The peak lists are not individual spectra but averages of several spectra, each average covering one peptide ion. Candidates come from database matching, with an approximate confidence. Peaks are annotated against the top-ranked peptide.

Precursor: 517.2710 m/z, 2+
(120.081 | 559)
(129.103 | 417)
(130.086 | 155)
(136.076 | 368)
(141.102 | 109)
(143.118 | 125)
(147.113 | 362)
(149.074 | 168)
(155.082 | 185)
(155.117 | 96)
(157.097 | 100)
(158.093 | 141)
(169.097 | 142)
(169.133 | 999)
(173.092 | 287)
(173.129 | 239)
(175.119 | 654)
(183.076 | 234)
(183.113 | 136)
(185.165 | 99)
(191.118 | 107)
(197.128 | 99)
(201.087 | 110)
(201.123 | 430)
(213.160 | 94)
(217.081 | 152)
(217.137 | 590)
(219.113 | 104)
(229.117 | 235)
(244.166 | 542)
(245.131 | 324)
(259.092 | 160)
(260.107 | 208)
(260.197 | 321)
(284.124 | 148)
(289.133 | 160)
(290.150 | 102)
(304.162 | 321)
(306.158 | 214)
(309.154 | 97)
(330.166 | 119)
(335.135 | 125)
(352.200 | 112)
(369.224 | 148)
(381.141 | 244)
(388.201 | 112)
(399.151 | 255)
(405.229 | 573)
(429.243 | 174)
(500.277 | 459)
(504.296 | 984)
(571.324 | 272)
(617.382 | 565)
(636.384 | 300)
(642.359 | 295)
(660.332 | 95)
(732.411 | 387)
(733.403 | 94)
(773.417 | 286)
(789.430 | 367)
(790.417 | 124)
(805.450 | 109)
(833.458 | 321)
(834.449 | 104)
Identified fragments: 175.119: y1+, 306.158: y2+, 405.229: y3+, 504.296: y4+, 617.382: y5+, 732.411: y6+, 833.458: y7+, 201.087: b2+, 158.093: y1-NH3+, 289.133: y2-NH3+, 388.201: y3-NH3+, 183.076: b2-H2O+, 284.124: b3-H2O+, 399.151: b4-H2O+, 173.092: a2+, 330.166: TDI internal, 733.403: y6+ iso1, 834.449: y7+ iso1
Sequence: EATDIVVMR (confidence 0.99)
Calculated mass: 1032.5274 Da
Bonds covered: 7 of 8

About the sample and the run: Derived from Escherichia coli. Fragmentation by HCD.